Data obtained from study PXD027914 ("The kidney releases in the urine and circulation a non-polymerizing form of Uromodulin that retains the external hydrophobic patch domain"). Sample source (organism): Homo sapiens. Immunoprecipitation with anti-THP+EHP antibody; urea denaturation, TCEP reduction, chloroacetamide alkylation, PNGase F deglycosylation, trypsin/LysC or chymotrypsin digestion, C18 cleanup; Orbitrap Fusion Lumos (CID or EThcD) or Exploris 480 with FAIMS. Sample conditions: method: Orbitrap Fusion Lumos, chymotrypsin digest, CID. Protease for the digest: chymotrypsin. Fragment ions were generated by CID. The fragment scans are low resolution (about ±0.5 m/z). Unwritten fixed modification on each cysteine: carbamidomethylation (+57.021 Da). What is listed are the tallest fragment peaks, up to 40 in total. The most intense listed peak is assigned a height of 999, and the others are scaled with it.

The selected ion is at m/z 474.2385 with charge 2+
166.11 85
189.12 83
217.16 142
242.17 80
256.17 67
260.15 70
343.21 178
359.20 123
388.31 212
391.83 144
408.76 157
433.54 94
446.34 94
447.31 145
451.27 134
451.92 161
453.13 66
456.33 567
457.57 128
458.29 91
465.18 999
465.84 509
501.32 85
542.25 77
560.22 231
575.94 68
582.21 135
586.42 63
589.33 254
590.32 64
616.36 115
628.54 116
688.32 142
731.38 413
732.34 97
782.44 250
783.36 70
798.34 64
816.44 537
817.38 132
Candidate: DTDDLKQL (confident)
Modifications: none; Chemical formula: C39H66N10O17; Error: +1.8 ppm; Bond coverage: 6 of 7; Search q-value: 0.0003; Species: Homo sapiens; Cleavage: one end was not made by the enzyme; Order not fixed by the main ion series: D1-T2
Ions assigned: 465.18 -> p-H2O²⁺; 816.44 -> b7; 731.38 -> y6; 560.22 -> b5; 388.31 -> y3; 688.32 -> b6; 217.16 -> b2; 817.38 -> b7+i; 616.36 -> y5; 732.34 -> y6+i; 501.32 -> y4; 189.12 -> a2; 242.17 -> y2-H2O; 542.25 -> b5-H2O; 260.15 -> y2; 798.34 -> b7-H2O